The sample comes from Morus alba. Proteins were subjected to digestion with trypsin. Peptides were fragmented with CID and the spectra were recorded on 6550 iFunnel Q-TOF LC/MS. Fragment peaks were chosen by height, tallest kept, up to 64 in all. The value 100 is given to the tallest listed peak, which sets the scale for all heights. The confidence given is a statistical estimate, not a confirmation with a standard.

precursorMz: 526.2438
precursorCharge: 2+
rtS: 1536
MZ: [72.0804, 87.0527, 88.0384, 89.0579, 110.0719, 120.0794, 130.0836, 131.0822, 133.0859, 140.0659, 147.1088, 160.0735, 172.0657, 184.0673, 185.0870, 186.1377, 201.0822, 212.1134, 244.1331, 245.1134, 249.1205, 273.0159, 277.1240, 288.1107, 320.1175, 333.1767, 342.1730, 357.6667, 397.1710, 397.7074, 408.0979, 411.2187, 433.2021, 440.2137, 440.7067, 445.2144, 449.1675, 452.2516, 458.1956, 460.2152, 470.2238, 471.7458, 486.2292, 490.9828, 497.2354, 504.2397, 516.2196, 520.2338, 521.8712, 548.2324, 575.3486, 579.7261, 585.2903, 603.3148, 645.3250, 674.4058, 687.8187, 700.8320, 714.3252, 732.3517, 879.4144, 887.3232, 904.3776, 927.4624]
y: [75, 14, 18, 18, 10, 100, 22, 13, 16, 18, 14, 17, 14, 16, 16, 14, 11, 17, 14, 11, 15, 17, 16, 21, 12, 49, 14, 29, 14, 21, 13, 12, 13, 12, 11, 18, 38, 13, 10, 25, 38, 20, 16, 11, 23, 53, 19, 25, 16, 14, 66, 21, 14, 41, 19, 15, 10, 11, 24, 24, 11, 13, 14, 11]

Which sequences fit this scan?
  DGFEVGNADK, 90%

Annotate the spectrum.
imm(V) at 72.0804; a1 at 88.0384; imm(F) at 120.0794; y2-H2O at 244.1331; y2-NH3 at 245.1134; y3 at 333.1767; y8²⁺ at 440.2137; b4 at 449.1675; y9-NH3²⁺ at 460.2152; y5-H2O at 486.2292; y5 at 504.2397; b5 at 548.2324; y6-H2O at 585.2903; y6 at 603.3148; y7 at 732.3517; y8 at 879.4144

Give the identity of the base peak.
That peak, m/z 120.0794, is imm(F): the immonium ion of phenylalanine.

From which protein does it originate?
2-oxoadipate dioxygenase/decarboxylase (L484_021088, W9R1L8, Morus notabilis), residues 305 to 314.

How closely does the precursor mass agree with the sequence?
Computed m/z 526.2382, giving +10.7 ppm error.

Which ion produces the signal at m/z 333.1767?
For m/z 333.1767, the assignment is y3: the last 3 residues (ADK), charge 1+.